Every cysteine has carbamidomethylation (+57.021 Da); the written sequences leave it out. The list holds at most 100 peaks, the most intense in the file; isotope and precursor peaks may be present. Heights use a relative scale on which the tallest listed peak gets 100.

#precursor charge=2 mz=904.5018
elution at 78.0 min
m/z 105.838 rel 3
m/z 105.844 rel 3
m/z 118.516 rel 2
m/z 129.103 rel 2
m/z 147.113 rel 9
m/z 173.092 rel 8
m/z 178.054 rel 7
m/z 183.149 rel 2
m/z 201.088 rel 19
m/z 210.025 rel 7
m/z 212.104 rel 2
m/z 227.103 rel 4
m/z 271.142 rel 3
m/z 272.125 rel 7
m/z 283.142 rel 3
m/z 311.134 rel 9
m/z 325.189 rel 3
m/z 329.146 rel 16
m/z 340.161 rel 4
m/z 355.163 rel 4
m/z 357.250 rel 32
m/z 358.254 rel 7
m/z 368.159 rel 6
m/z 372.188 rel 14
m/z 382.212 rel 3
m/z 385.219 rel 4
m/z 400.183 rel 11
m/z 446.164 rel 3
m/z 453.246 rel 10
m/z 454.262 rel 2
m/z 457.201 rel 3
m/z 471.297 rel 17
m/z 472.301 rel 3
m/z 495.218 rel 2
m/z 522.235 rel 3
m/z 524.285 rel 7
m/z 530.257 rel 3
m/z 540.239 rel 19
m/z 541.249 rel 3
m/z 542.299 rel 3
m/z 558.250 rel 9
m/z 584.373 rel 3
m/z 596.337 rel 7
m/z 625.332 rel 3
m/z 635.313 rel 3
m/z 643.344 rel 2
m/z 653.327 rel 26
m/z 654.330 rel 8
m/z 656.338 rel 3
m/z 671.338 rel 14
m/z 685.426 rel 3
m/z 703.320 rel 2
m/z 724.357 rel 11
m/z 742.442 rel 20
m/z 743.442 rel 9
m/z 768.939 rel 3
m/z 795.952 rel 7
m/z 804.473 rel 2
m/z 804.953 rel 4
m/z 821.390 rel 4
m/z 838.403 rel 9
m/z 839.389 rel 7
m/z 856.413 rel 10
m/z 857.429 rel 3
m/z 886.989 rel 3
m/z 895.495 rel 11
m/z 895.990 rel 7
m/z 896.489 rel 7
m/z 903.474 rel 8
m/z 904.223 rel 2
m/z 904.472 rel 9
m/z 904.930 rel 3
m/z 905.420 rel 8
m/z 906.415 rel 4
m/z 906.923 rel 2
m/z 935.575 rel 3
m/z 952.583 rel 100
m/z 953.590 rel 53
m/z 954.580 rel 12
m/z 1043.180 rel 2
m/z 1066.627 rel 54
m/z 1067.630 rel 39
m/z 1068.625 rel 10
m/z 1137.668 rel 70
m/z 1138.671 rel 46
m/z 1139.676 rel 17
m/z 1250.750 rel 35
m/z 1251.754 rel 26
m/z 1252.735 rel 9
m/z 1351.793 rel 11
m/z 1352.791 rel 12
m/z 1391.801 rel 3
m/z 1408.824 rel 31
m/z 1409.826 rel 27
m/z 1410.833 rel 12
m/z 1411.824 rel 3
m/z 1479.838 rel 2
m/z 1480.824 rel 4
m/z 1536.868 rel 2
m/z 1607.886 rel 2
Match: no peptide assigned
Neutral mass: 1806.989 Da

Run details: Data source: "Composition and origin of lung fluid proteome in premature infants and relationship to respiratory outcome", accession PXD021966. The biological material was derived from Homo sapiens. Sample conditions: material: tracheal aspirate; clinical group: intubated premature infant with lung injury. Enzyme used for proteolysis: trypsin. Run on Q Exactive, fragmented with HCD.